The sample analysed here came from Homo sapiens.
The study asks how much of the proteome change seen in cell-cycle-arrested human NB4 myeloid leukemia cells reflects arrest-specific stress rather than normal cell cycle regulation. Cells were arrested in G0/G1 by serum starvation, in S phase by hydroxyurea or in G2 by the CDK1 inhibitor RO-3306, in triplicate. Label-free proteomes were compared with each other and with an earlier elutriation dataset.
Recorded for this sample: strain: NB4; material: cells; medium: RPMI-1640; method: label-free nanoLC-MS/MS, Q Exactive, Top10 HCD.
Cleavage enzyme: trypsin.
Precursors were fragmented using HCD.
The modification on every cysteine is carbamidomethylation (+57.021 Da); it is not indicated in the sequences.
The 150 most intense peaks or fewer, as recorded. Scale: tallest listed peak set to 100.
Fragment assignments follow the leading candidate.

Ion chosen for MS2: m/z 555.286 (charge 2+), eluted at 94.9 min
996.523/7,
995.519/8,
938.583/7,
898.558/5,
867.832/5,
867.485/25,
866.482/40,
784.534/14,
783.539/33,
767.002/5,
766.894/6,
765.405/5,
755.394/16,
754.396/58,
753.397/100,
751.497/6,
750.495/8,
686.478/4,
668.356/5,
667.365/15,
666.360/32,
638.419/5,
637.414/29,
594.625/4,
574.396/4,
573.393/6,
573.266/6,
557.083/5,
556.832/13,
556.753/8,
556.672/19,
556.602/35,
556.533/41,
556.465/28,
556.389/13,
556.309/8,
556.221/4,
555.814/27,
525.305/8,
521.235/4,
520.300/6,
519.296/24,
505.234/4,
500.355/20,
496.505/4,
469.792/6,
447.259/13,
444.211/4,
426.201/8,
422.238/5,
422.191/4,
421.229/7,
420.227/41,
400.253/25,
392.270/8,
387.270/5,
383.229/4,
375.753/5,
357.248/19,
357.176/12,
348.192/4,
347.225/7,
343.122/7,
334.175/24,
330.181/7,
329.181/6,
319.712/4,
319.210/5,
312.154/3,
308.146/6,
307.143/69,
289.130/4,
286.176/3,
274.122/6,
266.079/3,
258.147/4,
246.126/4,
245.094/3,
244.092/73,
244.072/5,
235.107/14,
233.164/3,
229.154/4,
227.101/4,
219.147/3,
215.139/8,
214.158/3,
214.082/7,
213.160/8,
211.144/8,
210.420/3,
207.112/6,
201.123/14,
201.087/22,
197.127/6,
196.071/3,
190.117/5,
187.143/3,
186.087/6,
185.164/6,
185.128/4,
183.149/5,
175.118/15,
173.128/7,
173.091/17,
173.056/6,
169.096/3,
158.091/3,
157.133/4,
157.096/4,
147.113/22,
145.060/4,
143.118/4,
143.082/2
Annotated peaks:
147.113,y1 +K
307.143,y2 +C
420.227,y3 +L
519.296,y4 +V
666.360,y5 +F
753.397,y6 +S
866.482,y7 +I
995.519,y8 +E
244.092,b2 +(+43.01)-AE
357.176,b3 +I
444.211,b4 +S
289.130,y2-H2O
426.201,b4-H2O
573.266,b5-H2O
329.181,a3
173.128,int(IS-CO)
185.164,int(VL-CO)
201.123,int(IS)
207.112,int(SF-CO)
213.160,int(VL)
235.107,int(SF)
246.126,int(LC-CO)
274.122,int(LC)
330.181,int(ISF-H2O)
334.175,int(SFV)
348.192,int(ISF)
447.259,int(ISFV)
245.094,b2+i
308.146,y2+i
421.229,y3+i
520.300,y4+i
667.365,y5+i
754.396,y6+i
755.394,y6+2i
867.485,y7+i
996.523,y8+i
Candidate peptides: {"(+43.01)-AEISFVLCK": "99%"}
Matched intensity: 51% | From protein: Probable RNA-binding protein EIF1AD (EIF1AD, Q8N9N8) | Organism: Homo sapiens | Stretches of unproven order: none